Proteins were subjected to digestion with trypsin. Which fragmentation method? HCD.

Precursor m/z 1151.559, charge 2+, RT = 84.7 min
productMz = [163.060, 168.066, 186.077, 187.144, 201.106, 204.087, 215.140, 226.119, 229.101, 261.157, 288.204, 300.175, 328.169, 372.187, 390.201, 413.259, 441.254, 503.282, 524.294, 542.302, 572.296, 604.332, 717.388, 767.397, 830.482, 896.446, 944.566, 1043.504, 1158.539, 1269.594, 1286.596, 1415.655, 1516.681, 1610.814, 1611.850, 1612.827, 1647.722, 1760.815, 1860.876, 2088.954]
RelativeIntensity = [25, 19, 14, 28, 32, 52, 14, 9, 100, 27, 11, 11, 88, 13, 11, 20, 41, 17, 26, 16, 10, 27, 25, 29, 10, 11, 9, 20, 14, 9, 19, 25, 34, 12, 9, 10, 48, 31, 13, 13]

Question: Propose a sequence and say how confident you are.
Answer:
- TLPMVLMTEQDFEYTLENK 99%

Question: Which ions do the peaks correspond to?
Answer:
y_2 +NK 261.157
y_3 +E 390.201
y_4 +L 503.282
y_5 +T 604.332
y_6 +Y 767.397
y_7 +E 896.446
y_8 +F 1043.504
y_9 +D 1158.539
y_10 +Q 1286.596
y_11 +E 1415.655
y_12 +T 1516.681
y_13 +M 1647.722
y_14 +L 1760.815
b_2 +TL 215.140
b_5 +PMV 542.302
y_3-H2O 372.187
b_5-H2O 524.294
a_2 187.144
int(PM-CO) 201.106
int(PM) 229.101
int(PMV) 328.169
int(LPMV) 441.254
int(PMVLM) 572.296